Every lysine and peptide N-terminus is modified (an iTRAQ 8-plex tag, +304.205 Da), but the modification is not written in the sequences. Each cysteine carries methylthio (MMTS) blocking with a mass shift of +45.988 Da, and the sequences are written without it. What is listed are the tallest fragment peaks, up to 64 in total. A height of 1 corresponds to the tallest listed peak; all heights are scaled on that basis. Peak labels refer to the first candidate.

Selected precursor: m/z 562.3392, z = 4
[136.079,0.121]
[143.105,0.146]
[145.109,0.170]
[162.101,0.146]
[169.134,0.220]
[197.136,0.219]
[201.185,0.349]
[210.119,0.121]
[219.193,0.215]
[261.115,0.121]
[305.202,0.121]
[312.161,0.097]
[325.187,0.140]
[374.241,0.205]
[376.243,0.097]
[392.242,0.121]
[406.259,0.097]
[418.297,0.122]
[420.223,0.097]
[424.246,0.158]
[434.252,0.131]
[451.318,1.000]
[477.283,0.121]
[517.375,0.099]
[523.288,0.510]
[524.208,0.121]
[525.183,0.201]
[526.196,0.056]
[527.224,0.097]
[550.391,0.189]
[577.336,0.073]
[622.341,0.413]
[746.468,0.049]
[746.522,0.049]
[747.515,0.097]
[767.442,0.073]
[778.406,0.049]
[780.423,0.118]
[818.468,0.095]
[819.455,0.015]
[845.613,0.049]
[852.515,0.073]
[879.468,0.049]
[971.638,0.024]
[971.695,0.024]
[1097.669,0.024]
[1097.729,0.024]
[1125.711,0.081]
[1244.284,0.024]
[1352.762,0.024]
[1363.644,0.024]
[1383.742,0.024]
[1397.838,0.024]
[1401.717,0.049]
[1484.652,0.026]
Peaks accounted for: y1 at 451.318, b2 at 523.288, b3 at 622.341, y2 at 550.391, internal PVQ at 325.187, b1 at 392.242, b5 at 818.468, y4 at 746.522, b10-H2O at 1383.742
Top candidate: SMVPVQVQLDVPVVK
How sure: secure, 99%
Elemental formula: C88[13C]14H176N24[15N]2O27S
Theoretical neutral mass: 2245.3329 Da
Precursor error: -2.3 ppm
Intensity explained: 35%
Bonds covered: 7 of 14
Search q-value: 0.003
From protein: Regulator of chromosome condensation (RCC1, P18754)
Order taken from the database: P4-V5, Q6-V11, P12-V13

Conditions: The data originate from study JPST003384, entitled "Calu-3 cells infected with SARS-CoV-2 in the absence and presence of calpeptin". Organism of origin: Homo sapiens. Recorded for this sample: strain: Calu-3; material: cells. Peptides were generated by digestion with trypsin. Mass spectrometer: TripleTOF 5600.